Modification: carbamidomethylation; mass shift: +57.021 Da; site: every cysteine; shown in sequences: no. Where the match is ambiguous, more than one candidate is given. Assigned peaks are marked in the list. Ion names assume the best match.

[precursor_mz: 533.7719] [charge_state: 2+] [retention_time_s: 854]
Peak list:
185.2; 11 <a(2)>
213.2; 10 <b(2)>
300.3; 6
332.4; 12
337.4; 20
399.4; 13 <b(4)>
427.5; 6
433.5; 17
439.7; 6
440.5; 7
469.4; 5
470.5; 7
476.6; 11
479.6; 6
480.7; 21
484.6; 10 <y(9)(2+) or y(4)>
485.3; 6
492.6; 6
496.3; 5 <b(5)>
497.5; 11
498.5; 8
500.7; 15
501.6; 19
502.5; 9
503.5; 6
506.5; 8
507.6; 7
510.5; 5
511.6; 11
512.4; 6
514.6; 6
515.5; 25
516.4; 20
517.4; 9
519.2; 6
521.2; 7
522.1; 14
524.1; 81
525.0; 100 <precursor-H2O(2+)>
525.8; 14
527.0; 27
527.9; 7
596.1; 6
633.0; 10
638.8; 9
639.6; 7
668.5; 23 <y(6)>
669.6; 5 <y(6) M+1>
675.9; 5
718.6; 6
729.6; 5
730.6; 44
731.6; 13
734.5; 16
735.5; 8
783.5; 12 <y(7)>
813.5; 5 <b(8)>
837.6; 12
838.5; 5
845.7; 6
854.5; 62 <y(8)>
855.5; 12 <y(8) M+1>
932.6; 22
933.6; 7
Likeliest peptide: VLADPSDDTK[Label:13C(6)] 98%
Elemental formula: C38[13C]6H73N11O19 | Calculated monoisotopic mass: 1065.5285 Da | Matched intensity: 30% | Backbone bonds with an ion: 5 of 9 | Order not fixed by the main ion series: V1-L2, S6-D8, T9-K10

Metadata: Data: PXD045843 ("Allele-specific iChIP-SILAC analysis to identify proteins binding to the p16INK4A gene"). Material from Homo sapiens was analysed. Experimental condition: strain: HCT116; material: cells; treatment: anti-FLAG immunoprecipitation (iChIP of p16INK4A locus). Proteolysis: trypsin. Measured on LTQ Orbitrap Velos (CID). The fragment scans are low resolution (about ±0.5 m/z).